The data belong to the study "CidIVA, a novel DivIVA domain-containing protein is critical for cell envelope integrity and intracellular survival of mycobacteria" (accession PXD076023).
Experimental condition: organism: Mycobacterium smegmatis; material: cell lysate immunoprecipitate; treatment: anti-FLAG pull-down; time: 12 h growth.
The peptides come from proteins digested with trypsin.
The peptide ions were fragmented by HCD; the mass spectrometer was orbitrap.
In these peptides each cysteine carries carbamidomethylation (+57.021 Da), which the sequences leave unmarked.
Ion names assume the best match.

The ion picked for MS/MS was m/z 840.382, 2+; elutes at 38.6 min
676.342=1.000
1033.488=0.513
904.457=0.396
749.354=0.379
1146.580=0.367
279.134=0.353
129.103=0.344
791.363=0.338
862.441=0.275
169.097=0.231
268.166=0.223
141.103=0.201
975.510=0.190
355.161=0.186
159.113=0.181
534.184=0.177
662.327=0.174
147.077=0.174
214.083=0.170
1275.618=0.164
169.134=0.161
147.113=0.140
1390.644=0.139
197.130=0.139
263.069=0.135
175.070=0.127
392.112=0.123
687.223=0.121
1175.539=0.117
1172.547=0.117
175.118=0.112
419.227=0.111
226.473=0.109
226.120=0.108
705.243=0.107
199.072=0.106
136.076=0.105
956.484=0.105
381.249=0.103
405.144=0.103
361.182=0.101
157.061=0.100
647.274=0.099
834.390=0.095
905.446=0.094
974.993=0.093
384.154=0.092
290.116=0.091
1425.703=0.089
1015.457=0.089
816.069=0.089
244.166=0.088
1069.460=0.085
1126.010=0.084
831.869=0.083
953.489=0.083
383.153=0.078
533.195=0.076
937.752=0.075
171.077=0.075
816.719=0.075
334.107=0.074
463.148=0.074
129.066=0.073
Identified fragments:
- y1 +R, 175.118
- y3 +GE, 361.182
- y6 +PAF, 676.342
- y7 +D, 791.363
- y8 +I, 904.457
- y9 +E, 1033.488
- y10 +L, 1146.580
- y11 +E, 1275.618
- y12 +D, 1390.644
- b3 +AAM[+15.9949], 290.116
- b4 +D, 405.144
- b5 +E, 534.184
- b6 +L, 647.274
- b3-CH4SO, 226.120
- parent-NH3(2+), 831.869
- int AM[+15.9949]D, 334.107
- int M[+15.9949]DE, 392.112
- int AM[+15.9949]DE, 463.148
Proposed peptide: AAM[+15.9949]DELEIDPAFGER
Chance of being right: 99%
Monoisotopic mass: 1678.7509 Da | Intensity explained: 39% | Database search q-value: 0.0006 | Order taken from the database: A1-M3, P10-F12, G13-E14